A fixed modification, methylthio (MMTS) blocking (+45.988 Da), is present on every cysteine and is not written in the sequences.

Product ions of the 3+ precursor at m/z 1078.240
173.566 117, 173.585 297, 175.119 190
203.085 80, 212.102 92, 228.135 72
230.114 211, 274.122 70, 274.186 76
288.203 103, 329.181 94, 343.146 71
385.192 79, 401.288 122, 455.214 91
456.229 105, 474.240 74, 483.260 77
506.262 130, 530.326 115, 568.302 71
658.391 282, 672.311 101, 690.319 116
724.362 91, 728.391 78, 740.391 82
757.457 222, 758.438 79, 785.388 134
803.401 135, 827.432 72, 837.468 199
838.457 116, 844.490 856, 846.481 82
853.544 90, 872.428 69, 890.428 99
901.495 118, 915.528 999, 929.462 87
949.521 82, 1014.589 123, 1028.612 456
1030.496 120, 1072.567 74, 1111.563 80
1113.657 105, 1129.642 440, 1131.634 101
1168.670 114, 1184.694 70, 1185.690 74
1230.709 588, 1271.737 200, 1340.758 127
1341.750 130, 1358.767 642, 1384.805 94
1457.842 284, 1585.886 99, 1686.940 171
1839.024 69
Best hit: MAASLSELSGTVAQTVTQVQTTLASVQELLR (99%)
PTMs: none
Theoretical neutral mass: 3231.7021 Da
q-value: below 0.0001
Protein: Peroxisomal membrane protein PEX14 (Pex14, Q9R0A0)
Residues: 148-178
Peak annotations: y_1 = 175.119, y_2 = 288.203, y_3 = 401.288, y_4 = 530.326, y_5 = 658.391, y_6 = 757.457, y_7 = 844.490, y_8 = 915.528, y_9 = 1028.612, y_11 = 1230.709, y_12 = 1358.767, y_13 = 1457.842, y_14 = 1585.886, y_15 = 1686.940, b_2 = 203.085, b_3 = 274.122, b_5 = 474.240, b_7 = 690.319, b_8 = 803.401, b_9 = 890.428, y_12-H2O = 1340.758, y_12-NH3 = 1341.750, b_4-H2O = 343.146, b_5-H2O = 456.229, b_7-H2O = 672.311, b_8-H2O = 785.388, b_9-H2O = 872.428, b_11-H2O = 1030.496, parent-NH3^3+ = 1072.567, internal-QT-H2O = 212.102, internal-QV = 228.135, internal-QT = 230.114, internal-QTV = 329.181

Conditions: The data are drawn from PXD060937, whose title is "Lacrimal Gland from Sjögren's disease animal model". The sample material stems from Mus musculus. Experimental condition: material: lacrimal gland; strain: BALB/c; health: healthy control; time: 38 weeks of age; extract: urea lysate, S-Trap tryptic digest. Enzyme used for proteolysis: trypsin. The measurements used Orbitrap Fusion ETD as the mass spectrometer and HCD for fragmentation.